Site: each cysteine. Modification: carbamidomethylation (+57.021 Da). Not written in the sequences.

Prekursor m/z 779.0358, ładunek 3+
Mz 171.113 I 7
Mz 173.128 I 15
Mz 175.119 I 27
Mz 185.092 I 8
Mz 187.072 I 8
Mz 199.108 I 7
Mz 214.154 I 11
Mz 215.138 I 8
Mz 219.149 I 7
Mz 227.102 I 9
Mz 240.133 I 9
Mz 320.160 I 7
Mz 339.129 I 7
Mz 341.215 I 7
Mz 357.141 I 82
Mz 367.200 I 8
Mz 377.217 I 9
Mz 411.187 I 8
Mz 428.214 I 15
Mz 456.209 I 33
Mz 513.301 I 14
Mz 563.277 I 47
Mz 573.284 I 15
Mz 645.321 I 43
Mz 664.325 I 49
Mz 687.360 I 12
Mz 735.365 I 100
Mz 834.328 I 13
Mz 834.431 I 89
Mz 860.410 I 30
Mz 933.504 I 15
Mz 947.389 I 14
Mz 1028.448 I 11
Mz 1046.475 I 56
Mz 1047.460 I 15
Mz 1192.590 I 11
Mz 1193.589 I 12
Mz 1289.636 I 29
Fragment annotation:
ion	m/z
y7	735.365
y8	834.431
internal PSGD	357.141
b10	1046.475
y6	664.325
y5	563.277
y13++	645.321
internal PSGDV	456.209
y13	1289.636
y1	175.119
y9	933.504
b9	947.389
y12 M+1	1193.589
b10-H2O	1028.448
y12	1192.590
y3	377.217
internal PS	185.092
internal GE	187.072
internal VA	171.113
Rank 1: DDESSKGDLVPSGDVVATGETTR 90%
Precursor mass error: +1.4 ppm
Share of listed intensity explained: 75%
Bond coverage: 10 of 22
Source protein: Uncharacterized protein (PANT1444_LOCUS10018, A0A7S0EKL7)
Species: Phaeocystis antarctica
Measured neutral mass: 2334.086 Da

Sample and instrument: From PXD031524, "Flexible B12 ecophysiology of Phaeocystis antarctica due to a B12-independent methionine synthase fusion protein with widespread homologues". The sample comes from Phaeocystis antarctica. Peptides were generated by digestion with trypsin. The spectra were recorded on Q Exactive.